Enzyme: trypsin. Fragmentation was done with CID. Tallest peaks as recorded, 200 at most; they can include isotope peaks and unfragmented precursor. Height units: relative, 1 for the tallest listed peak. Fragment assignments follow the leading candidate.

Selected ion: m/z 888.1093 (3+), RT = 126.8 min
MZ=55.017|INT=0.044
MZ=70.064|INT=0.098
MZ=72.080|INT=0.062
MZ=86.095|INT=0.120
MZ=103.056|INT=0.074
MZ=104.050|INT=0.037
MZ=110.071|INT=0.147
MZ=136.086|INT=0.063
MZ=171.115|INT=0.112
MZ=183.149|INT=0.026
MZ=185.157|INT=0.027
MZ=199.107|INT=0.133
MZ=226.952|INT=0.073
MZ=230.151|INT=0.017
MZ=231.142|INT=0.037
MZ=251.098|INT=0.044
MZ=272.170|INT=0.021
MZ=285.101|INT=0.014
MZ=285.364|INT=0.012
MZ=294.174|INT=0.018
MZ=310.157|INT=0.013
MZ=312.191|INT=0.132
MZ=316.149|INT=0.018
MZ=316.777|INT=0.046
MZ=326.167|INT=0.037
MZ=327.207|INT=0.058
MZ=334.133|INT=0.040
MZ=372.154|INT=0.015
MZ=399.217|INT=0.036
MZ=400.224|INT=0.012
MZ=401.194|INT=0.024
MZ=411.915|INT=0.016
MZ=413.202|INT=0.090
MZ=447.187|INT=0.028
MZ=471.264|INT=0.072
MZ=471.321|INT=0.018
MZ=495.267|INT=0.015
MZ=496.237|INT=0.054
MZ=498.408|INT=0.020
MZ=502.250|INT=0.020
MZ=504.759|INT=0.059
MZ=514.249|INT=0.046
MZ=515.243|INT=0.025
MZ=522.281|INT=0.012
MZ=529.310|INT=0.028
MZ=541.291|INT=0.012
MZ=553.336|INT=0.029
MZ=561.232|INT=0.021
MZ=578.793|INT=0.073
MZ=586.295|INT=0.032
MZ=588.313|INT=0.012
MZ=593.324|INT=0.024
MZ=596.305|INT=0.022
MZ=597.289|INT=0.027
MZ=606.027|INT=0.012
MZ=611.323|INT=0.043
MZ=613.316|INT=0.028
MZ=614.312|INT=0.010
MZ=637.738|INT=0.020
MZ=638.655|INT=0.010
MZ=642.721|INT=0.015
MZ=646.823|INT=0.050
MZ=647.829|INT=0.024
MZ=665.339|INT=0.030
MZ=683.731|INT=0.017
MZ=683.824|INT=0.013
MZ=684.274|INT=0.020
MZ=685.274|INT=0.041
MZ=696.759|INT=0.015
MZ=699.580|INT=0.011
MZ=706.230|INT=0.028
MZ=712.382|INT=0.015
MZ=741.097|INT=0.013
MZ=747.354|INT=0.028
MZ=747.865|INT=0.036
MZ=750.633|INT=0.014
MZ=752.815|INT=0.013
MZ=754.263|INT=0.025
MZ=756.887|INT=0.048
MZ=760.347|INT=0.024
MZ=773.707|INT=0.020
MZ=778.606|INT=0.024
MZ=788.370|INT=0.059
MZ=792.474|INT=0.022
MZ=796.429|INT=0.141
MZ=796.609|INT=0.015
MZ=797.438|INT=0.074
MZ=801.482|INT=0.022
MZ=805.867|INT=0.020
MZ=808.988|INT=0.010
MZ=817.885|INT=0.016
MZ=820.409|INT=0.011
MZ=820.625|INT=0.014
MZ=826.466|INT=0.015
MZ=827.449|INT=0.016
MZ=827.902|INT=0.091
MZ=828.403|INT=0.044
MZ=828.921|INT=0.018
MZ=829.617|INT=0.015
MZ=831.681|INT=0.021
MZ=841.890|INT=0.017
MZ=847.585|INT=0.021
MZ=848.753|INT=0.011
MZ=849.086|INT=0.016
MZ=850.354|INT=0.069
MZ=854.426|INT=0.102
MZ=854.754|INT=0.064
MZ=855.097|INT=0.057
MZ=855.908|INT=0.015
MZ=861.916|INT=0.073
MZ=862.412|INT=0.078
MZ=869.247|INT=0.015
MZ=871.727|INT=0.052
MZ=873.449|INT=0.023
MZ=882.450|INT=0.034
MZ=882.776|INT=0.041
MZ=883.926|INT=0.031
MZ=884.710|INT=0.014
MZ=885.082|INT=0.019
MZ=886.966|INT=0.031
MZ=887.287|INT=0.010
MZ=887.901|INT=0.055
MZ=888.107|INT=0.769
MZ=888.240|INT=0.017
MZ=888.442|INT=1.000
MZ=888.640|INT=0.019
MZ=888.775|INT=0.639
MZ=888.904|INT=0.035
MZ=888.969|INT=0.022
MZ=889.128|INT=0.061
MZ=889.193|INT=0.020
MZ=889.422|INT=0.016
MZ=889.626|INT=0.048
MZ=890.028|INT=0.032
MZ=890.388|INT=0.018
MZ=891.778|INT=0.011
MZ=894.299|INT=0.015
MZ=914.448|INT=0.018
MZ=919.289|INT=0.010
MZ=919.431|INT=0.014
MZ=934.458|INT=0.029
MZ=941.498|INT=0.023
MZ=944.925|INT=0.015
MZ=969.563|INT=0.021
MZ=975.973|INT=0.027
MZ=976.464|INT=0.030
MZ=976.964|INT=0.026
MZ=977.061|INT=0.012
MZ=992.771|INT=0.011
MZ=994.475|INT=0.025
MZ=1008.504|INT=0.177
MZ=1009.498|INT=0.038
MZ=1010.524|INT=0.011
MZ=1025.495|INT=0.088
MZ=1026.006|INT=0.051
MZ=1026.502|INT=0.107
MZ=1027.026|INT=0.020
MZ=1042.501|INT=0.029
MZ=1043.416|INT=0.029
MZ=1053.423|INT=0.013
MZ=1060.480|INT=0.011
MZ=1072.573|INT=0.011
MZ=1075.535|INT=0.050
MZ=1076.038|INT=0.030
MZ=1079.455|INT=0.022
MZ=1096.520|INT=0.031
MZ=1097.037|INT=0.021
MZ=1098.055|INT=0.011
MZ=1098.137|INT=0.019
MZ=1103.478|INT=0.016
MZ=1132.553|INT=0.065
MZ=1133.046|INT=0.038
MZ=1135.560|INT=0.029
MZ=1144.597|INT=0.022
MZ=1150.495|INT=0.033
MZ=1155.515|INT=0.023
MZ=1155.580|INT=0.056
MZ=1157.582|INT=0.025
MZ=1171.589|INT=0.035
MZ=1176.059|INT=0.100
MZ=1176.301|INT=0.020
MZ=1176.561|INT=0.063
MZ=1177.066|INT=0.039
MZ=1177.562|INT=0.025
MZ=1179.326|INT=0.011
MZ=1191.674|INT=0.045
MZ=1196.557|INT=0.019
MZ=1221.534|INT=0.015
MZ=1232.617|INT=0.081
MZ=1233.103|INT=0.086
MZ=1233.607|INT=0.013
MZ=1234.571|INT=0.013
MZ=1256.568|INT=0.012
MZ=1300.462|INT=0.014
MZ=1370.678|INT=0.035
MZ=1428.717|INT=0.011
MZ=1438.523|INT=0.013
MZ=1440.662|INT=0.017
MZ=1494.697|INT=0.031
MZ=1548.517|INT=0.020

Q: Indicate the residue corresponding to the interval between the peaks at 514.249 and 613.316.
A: Here the gap is 99.067, a match for valine (V) with its residue mass of 99.068.

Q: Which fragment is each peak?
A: y2 +PR = 272.170, y4 +AQ = 471.264, y5 +D = 586.295, y7 +PL = 796.429, y9 +PD = 1008.504, y9++ = 504.759, y10 +F = 1155.580, y11++ +H = 646.823, y15++ = 861.916, y16++ +D = 919.431, y17++ +L = 975.973, y18++ +V = 1025.495, y20++ +DV = 1132.553, y21++ +S = 1176.059, y22++ +L = 1232.617, y23+++ +P = 854.426, b2 +TP = 199.107, b3 +L = 312.191, b4 +S = 399.217, b5 +D = 514.249, b6 +V = 613.316, b7 +V = 712.382, b13 = 1370.678, b15++ +HF = 827.902, b20++ = 1096.520, b5-H2O = 496.237, a2 = 171.115, precursor-NH3+++ = 882.450, precursor+++ = 888.107, int. LSD = 316.149, int. DPL = 326.167, int. PLSD = 413.202, Imm-P = 70.064, Imm-V = 72.080, Imm-L/I = 86.095, Imm-M = 104.050, Imm-H = 110.071, b4 isotope = 400.224, y7 isotope = 797.438, b15++ isotope = 828.403, y23+++ isotope = 854.754, y15++ isotope = 862.412, precursor+++ isotope = 888.442, precursor+++ 2nd isotope = 888.775, y18++ isotope = 1026.006, y18++ 2nd isotope = 1026.502, y20++ isotope = 1133.046, y21++ isotope = 1176.561, y21++ 2nd isotope = 1177.066, y21++ 3rd isotope = 1177.562

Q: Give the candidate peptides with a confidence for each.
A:
#1 TPLSDVVLDMVAEHFPDPLDAQPR [99%]